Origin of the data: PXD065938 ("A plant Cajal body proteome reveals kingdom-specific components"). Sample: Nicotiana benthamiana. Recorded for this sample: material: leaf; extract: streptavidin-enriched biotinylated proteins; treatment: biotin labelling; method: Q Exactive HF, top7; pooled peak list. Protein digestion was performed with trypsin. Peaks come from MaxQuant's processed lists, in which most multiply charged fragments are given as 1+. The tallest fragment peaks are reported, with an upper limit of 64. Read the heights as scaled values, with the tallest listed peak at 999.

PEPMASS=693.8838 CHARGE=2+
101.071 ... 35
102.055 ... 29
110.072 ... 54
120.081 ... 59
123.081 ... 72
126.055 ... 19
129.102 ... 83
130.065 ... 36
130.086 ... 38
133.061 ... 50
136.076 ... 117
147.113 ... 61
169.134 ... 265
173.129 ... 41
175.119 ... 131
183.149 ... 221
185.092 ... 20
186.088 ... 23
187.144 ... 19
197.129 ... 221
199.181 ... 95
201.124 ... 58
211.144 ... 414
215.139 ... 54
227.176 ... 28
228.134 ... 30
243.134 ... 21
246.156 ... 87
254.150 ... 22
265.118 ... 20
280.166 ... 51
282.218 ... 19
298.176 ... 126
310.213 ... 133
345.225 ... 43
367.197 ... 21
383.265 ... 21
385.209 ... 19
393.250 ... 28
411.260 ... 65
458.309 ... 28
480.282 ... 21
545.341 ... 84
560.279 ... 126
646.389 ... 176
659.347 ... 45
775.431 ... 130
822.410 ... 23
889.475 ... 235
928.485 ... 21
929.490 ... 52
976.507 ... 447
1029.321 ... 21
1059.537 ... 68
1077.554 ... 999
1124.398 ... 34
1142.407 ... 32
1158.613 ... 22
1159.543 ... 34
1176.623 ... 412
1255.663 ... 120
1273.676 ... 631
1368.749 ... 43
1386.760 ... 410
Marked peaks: y1 +R at 175.119, y2 +A at 246.156, y3 +V at 345.225, y4 +L at 458.309, y5 +S at 545.341, y6 +T at 646.389, y7 +E at 775.431, y8 +N at 889.475, y9 +S at 976.507, y10 +T at 1077.554, y11 +V at 1176.623, y12 +P at 1273.676, b2 +LP at 211.144, b3 +V at 310.213, b4 +T at 411.260, y10-18 at 1059.537, y11-18 at 1158.613, y12-18 at 1255.663, b4-18 at 393.250, b5-18 at 480.282, a2 at 183.149, a3 at 282.218, a4 at 383.265, p at 1386.760, internal-PV-28 at 169.134, internal-VT-28 at 173.129, internal-PV at 197.129, internal-VT at 201.124, internal-PVT-18 at 280.166, internal-PVT at 298.176, internal-PVTS at 385.209, immonium E at 102.055
Interpretation: LPVTSNETSLVAR
Est. probability: 0.99
Could also be: nothing close
Mods: none | Molecular formula: C59H103N17O21 | Calculated mass: 1385.7514 Da | Matched intensity: 80% | Order taken from the database: none